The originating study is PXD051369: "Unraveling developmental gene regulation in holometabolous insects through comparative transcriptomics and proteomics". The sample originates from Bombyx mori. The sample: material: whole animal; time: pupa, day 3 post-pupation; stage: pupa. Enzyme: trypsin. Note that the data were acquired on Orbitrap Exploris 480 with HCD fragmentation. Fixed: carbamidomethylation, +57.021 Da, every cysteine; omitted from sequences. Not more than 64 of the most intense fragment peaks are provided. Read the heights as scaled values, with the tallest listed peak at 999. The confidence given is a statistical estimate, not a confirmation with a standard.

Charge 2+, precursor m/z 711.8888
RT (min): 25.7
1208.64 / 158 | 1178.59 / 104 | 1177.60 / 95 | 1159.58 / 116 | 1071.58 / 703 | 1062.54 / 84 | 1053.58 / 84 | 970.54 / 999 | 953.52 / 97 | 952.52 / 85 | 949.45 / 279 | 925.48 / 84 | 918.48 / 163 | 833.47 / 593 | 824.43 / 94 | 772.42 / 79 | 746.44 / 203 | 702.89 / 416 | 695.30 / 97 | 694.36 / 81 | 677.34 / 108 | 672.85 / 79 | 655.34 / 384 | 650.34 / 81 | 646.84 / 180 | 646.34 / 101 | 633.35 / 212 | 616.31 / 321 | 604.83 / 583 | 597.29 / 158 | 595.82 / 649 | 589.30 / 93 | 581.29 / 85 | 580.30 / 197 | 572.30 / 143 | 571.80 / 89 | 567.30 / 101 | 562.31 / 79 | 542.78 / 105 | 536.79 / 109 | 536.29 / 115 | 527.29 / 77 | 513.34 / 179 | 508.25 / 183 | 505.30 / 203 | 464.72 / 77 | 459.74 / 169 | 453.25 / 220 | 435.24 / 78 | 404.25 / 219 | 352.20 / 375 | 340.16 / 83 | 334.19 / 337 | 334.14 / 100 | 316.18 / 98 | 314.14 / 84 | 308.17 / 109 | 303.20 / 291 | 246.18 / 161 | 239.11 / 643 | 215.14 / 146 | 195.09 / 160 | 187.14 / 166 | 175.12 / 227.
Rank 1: ITHTHSLQTTGVK
Certainty: very high, 99%
Monoisotopic mass: 1421.7627 Da | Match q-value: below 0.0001 | Measured neutral mass: 1421.763 Da | Order not shown by the fragments: V12-K13
Fragment matches: y9 (970.54), y10 (1071.58), y11-H2O²⁺ (595.82), internal TH (239.11), y8 (833.47), y11²⁺ (604.83), precursor-H2O²⁺ (702.89), y12²⁺ (655.34), b3 (352.20), b3-H2O (334.19), y3 (303.20), b4 (453.25), y4 (404.25), y6 (633.35), y5 (505.30), y7 (746.44), b11-H2O²⁺ (580.30), y12-NH3²⁺ (646.84), b8²⁺ (459.74), a2 (187.14), b8 (918.48), y2 (246.18), y11 (1208.64), b2 (215.14), b5-H2O (572.30), b11-H2O (1159.58), y10²⁺ (536.29), y6-H2O²⁺ (308.17), b6 (677.34), y12-H2O²⁺ (646.34), y9-NH3 (953.52), b11 (1177.60), b11²⁺ (589.30), y9-H2O (952.52), y10-H2O (1053.58), internal THT (340.16), b7-H2O (772.42), b4-H2O (435.24), y10-H2O²⁺ (527.29)